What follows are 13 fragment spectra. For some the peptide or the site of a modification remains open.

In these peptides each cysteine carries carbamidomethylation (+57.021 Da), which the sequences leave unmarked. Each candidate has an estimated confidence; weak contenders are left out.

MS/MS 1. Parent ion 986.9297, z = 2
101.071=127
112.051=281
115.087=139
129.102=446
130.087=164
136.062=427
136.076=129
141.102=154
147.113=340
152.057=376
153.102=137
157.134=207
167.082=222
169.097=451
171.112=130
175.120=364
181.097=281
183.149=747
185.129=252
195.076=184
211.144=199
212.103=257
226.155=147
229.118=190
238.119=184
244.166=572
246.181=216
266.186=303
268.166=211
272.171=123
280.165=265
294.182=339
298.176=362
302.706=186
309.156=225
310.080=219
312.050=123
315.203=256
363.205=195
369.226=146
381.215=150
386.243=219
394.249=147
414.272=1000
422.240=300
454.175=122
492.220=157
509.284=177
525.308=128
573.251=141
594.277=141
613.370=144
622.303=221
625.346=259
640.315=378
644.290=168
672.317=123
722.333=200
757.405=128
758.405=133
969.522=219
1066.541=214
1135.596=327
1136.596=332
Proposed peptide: AGT(ph)PISMPS(ph)PMQAQPAVK selected as M+2 (prob. 0.80) / AGTPIS(ph)MPS(ph)PMQAQPAVK selected as M+2 (prob. 0.10)
The site of the modification is ambiguous.
Organism: Neurospora crassa
Fragment annotation, taking the likeliest candidate:
ion	m/z
y1 +K	147.113
y2 +V	246.181
y4 +PA	414.272
y6 +AQ	613.370
y9 +PMQ	969.522
b3 +AGT(ph)	310.080
y1-H2O	129.102
y1-NH3	130.087
y5-NH3	525.308
y11-H3PO4	1135.596
b3-H3PO4	212.103
b4-H3PO4	309.156
b5-H3PO4	422.240
b7-H3PO4	640.315
a2	101.071
PAV internal	268.166
PIS-H2O internal	280.165
PIS internal	298.176
y11-H3PO4 iso1	1136.596

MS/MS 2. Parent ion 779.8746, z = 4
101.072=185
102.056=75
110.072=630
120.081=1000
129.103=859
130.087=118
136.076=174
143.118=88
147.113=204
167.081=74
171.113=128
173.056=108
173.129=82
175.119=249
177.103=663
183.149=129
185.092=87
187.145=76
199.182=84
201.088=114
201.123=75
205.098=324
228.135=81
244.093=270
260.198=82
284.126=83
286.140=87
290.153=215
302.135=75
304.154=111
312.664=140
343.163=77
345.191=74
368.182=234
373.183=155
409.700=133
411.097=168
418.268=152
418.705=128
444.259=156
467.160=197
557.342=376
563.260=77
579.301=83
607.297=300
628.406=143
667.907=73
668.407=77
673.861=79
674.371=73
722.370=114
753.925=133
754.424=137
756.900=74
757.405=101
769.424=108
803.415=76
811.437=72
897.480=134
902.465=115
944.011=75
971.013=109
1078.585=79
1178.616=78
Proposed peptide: SREPHQTYGS(ph)LSTFHGTGAFGTSPISALK selected as M+2 (prob. 0.35) / SREPHQT(ph)YGSLSTFHGTGAFGTSPISALK selected as M+2 (prob. 0.20) / SREPHQTYGSLSTFHGTGAFGTS(ph)PISALK selected as M+2 (prob. 0.15) / SREPHQTY(ph)GSLSTFHGTGAFGTSPISALK selected as M+2 (prob. 0.05)
The site of the modification is ambiguous.
Fragment annotation, taking the likeliest candidate:
ion	m/z
y1 +K	147.113
y2 +L	260.198
y4 +SA	418.268
y6 +PI	628.406
b3 +SRE	373.183
b5 +PH	607.297
b5++	304.154
b6++ +Q	368.182
b7++ +T	418.705
y1-H2O	129.103
y1-NH3	130.087
y4-NH3++	201.123
b7-H2O++	409.700
b10-H3PO4++	563.260
a3	345.191
a5	579.301
TSP internal	286.140
GTSP internal	343.163
immonium Q	101.072
immonium E	102.056
immonium H	110.072
immonium F	120.081
immonium Y	136.076

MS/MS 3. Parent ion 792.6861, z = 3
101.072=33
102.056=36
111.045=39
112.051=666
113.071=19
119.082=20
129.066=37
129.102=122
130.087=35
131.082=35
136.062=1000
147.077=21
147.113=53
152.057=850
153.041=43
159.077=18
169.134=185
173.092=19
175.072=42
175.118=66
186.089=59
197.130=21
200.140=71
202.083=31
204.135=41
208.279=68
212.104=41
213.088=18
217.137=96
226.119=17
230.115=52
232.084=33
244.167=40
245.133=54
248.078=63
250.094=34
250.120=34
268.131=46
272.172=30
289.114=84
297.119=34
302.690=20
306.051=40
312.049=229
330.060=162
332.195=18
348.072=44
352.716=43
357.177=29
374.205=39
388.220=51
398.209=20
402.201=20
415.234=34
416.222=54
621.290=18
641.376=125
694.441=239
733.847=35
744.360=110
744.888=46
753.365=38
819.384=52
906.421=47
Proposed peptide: SSNIT(ph)QGQAGGAGSLGTS(ph)PRPSGK selected as M+1 (prob. 0.30) / SSNITQGQAGGAGS(ph)LGTS(ph)PRPSGK selected as M+1 (prob. 0.30) / SSNITQGQAGGAGSLGT(ph)S(ph)PRPSGK selected as M+1 (prob. 0.15) / SSNIT(ph)QGQAGGAGS(ph)LGTSPRPSGK selected as M+1 (prob. 0.10)
The site of the modification is ambiguous.
Fragment annotation, taking the likeliest candidate:
ion	m/z
y1 +K	147.113
y2 +G	204.135
y4 +PS	388.220
y6 +PR	641.376
b2 +SS	175.072
b3 +N	289.114
b4 +I	402.201
y1-H2O	129.102
y1-NH3	130.087
a2	147.077
a4	374.205
immonium Q	101.072

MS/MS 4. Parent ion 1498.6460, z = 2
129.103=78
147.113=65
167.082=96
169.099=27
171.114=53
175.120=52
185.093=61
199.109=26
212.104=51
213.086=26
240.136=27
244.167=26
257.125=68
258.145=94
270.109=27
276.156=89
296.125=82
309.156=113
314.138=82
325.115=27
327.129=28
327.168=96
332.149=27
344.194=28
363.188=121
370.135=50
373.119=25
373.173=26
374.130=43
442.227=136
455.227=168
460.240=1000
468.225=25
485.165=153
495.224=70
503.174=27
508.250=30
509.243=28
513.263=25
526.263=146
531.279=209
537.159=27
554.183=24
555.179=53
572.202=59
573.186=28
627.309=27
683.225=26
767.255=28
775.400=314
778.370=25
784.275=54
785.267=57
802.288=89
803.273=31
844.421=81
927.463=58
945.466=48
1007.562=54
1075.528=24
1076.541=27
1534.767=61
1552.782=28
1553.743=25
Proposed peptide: EGSNDSETPTQQAPAGPGDITS(ph)PFAPSEK selected as M+1 (prob. 0.90)
Mods: phosphorylation on S22 | Explained intensity: 79% | Organism: Neurospora crassa | Stretches of unproven order: E1-D5, S6-S22, P23-F24
Fragment annotation:
ion	m/z
y1 +K	147.113
y2 +E	276.156
y3 +S	363.188
y4 +P	460.240
y5 +A	531.279
y7 +PF	775.400
b5	503.174
y1-H2O	129.103
y2-H2O	258.145
y4-H2O	442.227
y5-H2O	513.263
y8-H3PO4	844.421
y9-H3PO4	945.466
b4-H2O	370.135
b5-H2O	485.165
b8-H2O	802.288
b8-NH3	803.273
PS-H2O internal	167.082
AP internal	169.099
TP-CO internal	171.114
PS internal	185.093
TP internal	199.109
GPG internal	212.104
APA internal	240.136
QQ internal	257.125
PGD internal	270.109
PSE-H2O internal	296.125
PTQ-H2O internal	309.156
PSE internal	314.138
GPGD internal	327.129
PTQ internal	327.168
GSND internal	374.130
PTQQ internal	455.227
PAGPGD internal	495.224
PTQQA internal	526.263

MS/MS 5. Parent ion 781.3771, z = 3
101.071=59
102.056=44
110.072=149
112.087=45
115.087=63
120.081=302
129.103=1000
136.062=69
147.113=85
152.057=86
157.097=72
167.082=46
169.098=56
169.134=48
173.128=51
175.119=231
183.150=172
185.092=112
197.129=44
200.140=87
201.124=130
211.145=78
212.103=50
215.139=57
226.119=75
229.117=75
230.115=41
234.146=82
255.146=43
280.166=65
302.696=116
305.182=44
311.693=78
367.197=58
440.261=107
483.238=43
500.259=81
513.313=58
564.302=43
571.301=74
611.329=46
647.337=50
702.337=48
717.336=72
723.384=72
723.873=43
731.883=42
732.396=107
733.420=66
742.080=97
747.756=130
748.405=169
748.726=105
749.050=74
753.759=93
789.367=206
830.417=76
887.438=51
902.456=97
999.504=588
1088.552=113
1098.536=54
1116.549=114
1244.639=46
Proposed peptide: S(ph)RQESFLGTGAKPISMANPNR selected as M+1 (prob. 0.80) / SRQES(ph)FLGTGAKPISMANPNR selected as M+1 (prob. 0.20)
The site of the modification is ambiguous.
Organism: Neurospora crassa
Fragment annotation, taking the likeliest candidate:
ion	m/z
y1 +R	175.119
y4 +NPN	500.259
y5 +A	571.301
y6 +M	702.337
y7 +S	789.367
y8 +I	902.456
y9 +P	999.504
y10++ +K	564.302
b6-H3PO4	717.336
b7-H3PO4	830.417
b8-H3PO4	887.438
b11-H3PO4	1116.549
b12-H3PO4	1244.639
TGA-H2O internal	212.103
TGA internal	230.115
immonium Q	101.071
immonium E	102.056
immonium R-NH3	112.087
immonium F	120.081

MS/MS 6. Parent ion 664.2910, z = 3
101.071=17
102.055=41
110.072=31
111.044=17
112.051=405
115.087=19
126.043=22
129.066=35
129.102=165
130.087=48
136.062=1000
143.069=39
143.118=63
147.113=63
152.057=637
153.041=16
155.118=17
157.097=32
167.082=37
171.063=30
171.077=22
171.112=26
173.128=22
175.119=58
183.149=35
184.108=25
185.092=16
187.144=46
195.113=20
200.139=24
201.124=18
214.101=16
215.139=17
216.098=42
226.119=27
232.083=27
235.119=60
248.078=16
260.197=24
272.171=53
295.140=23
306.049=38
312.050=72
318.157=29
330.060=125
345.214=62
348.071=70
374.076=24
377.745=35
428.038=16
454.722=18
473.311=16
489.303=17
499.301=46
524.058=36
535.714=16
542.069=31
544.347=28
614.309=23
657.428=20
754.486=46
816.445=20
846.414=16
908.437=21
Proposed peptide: AVKDES(ph)S(ph)DDEPLAKPTK selected as M+1 (prob. 0.85)
Mods: phosphorylation on S6 and phosphorylation on S7 | Explained intensity: 15% | Organism: Neurospora crassa | Stretches of unproven order: A1-V2, K3-E10, P15-T16
Fragment annotation:
ion	m/z
y1 +K	147.113
y3 +PT	345.214
y4 +K	473.311
y5 +A	544.347
y6 +L	657.428
y7 +P	754.486
y7++	377.745
b2 +AV	171.112
y1-H2O	129.102
y1-NH3	130.087
a2	143.118
immonium E	102.055

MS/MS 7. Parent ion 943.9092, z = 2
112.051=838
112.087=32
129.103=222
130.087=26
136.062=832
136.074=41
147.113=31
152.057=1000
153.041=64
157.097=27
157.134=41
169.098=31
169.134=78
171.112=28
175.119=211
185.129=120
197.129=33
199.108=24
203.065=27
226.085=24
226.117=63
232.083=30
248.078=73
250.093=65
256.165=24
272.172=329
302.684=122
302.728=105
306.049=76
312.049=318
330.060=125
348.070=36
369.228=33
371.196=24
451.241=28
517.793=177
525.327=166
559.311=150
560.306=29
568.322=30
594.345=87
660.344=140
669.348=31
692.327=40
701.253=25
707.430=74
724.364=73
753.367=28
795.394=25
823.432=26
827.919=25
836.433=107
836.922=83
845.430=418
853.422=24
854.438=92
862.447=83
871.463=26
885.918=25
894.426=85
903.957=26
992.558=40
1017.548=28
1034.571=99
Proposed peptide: LAADS(ph)DTPTELS(ph)PRPR selected as M+1 (prob. 0.90) / LAADSDT(ph)PTELS(ph)PRPR selected as M+1 (prob. 0.05)
The site of the modification is ambiguous.
Mods: phosphorylation on S5 and phosphorylation on S12 | Explained intensity: 21% | Organism: Neurospora crassa | Stretches of unproven order: L1-A2, S5-L11, P13-R14
Fragment annotation, taking the likeliest candidate:
ion	m/z
y1 +R	175.119
y2 +P	272.172
y4 +PR	525.327
y5 +S(ph)	692.327
b2 +LA	185.129
b3 +A	256.165
b4 +D	371.196
y5-H3PO4	594.345
y6-H3PO4	707.430
y9-H3PO4	1034.571
y9-H3PO4++	517.793
y10-H3PO4++	568.322
a2	157.134
precursor-H3PO4++	894.426
immonium R-NH3	112.087

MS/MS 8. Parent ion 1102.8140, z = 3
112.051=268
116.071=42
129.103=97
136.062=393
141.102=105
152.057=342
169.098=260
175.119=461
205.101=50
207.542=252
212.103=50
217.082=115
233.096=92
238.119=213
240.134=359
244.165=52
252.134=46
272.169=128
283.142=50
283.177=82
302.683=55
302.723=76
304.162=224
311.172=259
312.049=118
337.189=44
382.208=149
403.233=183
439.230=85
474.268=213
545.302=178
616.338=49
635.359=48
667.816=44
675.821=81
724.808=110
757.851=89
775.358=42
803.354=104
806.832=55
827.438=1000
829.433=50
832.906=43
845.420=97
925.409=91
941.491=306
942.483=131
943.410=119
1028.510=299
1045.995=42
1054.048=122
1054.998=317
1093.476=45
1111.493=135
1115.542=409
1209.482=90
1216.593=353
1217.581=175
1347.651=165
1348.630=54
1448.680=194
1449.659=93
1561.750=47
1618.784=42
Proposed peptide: S(ph)APPTRTS(ph)T(ph)PAPAAAAGLTMTSSNPNAAAVER (prob. 0.30) / S(ph)APPTRT(ph)ST(ph)PAPAAAAGLTMTSSNPNAAAVER (prob. 0.15) / S(ph)APPT(ph)RTST(ph)PAPAAAAGLTMTSSNPNAAAVER (prob. 0.15) / SAPPTRT(ph)S(ph)T(ph)PAPAAAAGLTMTSSNPNAAAVER (prob. 0.05)
The site of the modification is ambiguous.
Fragment annotation, taking the likeliest candidate:
ion	m/z
y1 +R	175.119
y2 +E	304.162
y3 +V	403.233
y4 +A	474.268
y5 +A	545.302
y6 +A	616.338
y8 +PN	827.438
y9 +N	941.491
y10 +S	1028.510
y11 +S	1115.542
y12 +T	1216.593
y13 +M	1347.651
y14 +T	1448.680
y15 +L	1561.750
y16 +G	1618.784
y17++ +A	845.420
b3-H3PO4	238.119
b11-H3PO4	1209.482
b14-H3PO4++	724.808
AP-CO internal	141.102
AP internal	169.098
TM-CO internal	205.101
NP internal	212.103
TM internal	233.096
APA internal	240.134
PNA internal	283.142
APAA internal	311.172
PAPA internal	337.189
PAAAA internal	382.208
PAAAAG internal	439.230

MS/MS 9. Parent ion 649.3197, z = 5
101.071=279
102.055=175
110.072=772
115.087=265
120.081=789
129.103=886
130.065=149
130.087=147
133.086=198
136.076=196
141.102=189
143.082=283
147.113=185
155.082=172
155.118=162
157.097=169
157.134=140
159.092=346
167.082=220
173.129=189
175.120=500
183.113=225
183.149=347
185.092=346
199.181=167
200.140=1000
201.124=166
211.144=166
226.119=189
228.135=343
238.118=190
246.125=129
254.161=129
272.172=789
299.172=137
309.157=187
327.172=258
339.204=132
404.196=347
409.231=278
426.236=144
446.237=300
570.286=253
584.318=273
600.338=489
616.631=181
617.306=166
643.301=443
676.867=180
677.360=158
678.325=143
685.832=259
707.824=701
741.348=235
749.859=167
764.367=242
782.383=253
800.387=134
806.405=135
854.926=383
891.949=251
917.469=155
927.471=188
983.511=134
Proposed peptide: AATTVLLS(ph)PGAAGSPSAPLQGQMHTAQAHHPR selected as M+2 (prob. 0.50) / AATTVLLSPGAAGS(ph)PSAPLQGQMHTAQAHHPR selected as M+2 (prob. 0.25) / AAT(ph)TVLLSPGAAGSPSAPLQGQMHTAQAHHPR selected as M+2 (prob. 0.05) / AATTVLLSPGAAGSPS(ph)APLQGQMHTAQAHHPR selected as M+2 (prob. 0.05)
The site of the modification is ambiguous.
Organism: Neurospora crassa
Fragment annotation, taking the likeliest candidate:
ion	m/z
y1 +R	175.120
y2 +P	272.172
y3 +H	409.231
y8	917.469
y12++	685.832
y13++ +Q	749.859
y14++ +L	806.405
y15++ +P	854.926
y15+++	570.286
b2 +AA	143.082
y2-H2O	254.161
y13-NH3++	741.348
b3-H2O	226.119
b4-H2O	327.172
b5-H2O	426.236
a2	115.087
LQG internal	299.172
PLQ internal	339.204
immonium Q	101.071
immonium H	110.072

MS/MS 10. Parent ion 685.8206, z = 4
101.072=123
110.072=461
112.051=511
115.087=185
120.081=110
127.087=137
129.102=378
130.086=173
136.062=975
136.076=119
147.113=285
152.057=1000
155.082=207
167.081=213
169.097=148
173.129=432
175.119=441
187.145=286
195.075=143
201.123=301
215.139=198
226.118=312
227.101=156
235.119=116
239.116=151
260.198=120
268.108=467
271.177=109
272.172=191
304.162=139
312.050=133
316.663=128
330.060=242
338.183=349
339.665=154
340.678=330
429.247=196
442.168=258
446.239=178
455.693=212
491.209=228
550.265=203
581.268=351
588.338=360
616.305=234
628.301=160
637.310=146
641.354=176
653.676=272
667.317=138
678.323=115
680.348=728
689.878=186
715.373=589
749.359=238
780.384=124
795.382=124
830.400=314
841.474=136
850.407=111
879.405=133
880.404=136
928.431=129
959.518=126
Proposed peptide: RSS(ph)LASNNAAAGPGPAANGSLDPHAAER selected as M+1 (prob. 0.30) / RS(ph)SLASNNAAAGPGPAANGSLDPHAAER selected as M+1 (prob. 0.30) / RSSLAS(ph)NNAAAGPGPAANGSLDPHAAER selected as M+1 (prob. 0.25)
The site of the modification is ambiguous.
Organism: Neurospora crassa
Fragment annotation, taking the likeliest candidate:
ion	m/z
y1 +R	175.119
y2 +E	304.162
y4 +AA	446.239
y6 +PH	680.348
y6++	340.678
y7 +D	795.382
y16++	780.384
b8++	455.693
b9++ +A	491.209
immonium H	110.072

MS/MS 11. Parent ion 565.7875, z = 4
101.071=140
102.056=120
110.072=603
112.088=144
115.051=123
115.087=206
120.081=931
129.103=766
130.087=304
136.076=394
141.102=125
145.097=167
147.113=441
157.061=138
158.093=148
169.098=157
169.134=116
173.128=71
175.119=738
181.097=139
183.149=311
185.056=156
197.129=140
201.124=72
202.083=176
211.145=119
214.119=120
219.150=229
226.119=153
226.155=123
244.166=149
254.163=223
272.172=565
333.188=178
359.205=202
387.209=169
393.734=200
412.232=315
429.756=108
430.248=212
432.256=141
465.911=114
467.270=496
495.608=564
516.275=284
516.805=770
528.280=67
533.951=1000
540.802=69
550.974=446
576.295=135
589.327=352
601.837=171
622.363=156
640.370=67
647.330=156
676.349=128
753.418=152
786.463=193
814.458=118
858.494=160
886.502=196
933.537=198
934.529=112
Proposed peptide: GGST(ph)EIPRAASPRPGSRAASPR selected as M+2 (prob. 0.80)
Fragment annotation:
ion	m/z
y1 +R	175.119
y2 +P	272.172
y3 +S	359.205
y4 +A	430.248
b2 +GG	115.051
b3 +S	202.083
y1-NH3	158.093
y2-H2O	254.163
y4-H2O	412.232
immonium E	102.056
immonium R-NH3	112.088

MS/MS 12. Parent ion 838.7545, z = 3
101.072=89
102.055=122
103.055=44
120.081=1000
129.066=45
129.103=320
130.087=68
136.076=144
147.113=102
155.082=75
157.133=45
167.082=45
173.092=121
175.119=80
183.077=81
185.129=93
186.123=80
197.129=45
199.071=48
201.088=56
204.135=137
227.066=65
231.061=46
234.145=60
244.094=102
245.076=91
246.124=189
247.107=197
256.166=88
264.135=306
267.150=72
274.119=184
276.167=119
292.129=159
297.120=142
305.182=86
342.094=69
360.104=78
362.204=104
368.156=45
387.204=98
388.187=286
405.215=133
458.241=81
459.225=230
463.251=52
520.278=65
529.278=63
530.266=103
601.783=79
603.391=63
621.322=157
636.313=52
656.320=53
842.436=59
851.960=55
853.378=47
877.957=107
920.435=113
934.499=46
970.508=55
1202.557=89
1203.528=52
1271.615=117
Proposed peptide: QYLAALATGLARPVS(ph)PSDTGTGTGK selected as M+2 (prob. 0.90) / QYLAALAT(ph)GLARPVSPSDTGTGTGK selected as M+2 (prob. 0.10)
The site of the modification is ambiguous.
Mods: phosphorylation on S15 | Explained intensity: 52% | Organism: Neurospora crassa | Stretches of unproven order: Q1-Y2, A4-S15, P16-D18
Fragment annotation, taking the likeliest candidate:
ion	m/z
y1 +K	147.113
y2 +G	204.135
y3 +T	305.182
y4 +G	362.204
y5 +T	463.251
y6 +G	520.278
y7 +T	621.322
y10 +PSD	920.435
b2 +QY	292.129
b3 +L	405.215
y1-H2O	129.103
y1-NH3	130.087
y2-H2O	186.123
y4-NH3++	173.092
y18-H3PO4++	842.436
y19-H3PO4++	877.957
y20-H3PO4++	934.499
b2-H2O	274.119
b3-H2O	387.204
b3-NH3	388.187
b4-H2O	458.241
b4-NH3	459.225
b5-H2O	529.278
b5-NH3	530.266
a1	101.072
a2	264.135
LA-CO internal	157.133
LA internal	185.129
PV internal	197.129
LAA internal	256.166
immonium Y	136.076

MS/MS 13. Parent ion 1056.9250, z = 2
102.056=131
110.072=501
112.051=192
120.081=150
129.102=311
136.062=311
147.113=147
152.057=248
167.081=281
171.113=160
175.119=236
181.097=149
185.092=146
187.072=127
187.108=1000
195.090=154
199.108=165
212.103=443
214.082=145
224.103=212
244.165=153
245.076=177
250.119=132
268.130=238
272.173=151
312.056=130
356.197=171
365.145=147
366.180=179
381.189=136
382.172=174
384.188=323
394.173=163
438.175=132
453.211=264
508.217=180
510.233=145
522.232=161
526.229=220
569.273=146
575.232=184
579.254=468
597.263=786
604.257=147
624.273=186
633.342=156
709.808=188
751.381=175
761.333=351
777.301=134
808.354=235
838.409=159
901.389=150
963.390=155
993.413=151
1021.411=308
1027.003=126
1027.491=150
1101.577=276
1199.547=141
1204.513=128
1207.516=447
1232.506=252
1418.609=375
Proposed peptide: SGS(ph)PTGGAPNPFSDHNEGHPA (prob. 0.75) / S(ph)GSPTGGAPNPFSDHNEGHPA (prob. 0.25)
The site of the modification is ambiguous.
Organism: Neurospora crassa
Fragment annotation, taking the likeliest candidate:
ion	m/z
y2 +PA	187.108
y4 +GH	381.189
y5 +E	510.233
y6 +N	624.273
y7 +H	761.333
y9 +SD	963.390
y11 +PF	1207.516
y11++	604.257
y13 +PN	1418.609
y13++	709.808
y18++	901.389
b3 +SGS(ph)	312.056
b3-H3PO4	214.082
b7-H3PO4	526.229
b8-H3PO4	597.263
b10-H3PO4	808.354
PTGGA internal	384.188
HNEG internal	438.175
immonium E	102.056
immonium H	110.072
immonium F	120.081

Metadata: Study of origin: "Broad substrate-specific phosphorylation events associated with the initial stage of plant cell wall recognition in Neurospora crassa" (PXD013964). The sample analysed here came from Neurospora crassa. Protein cleavage by trypsin. Source instrument: Q Exactive.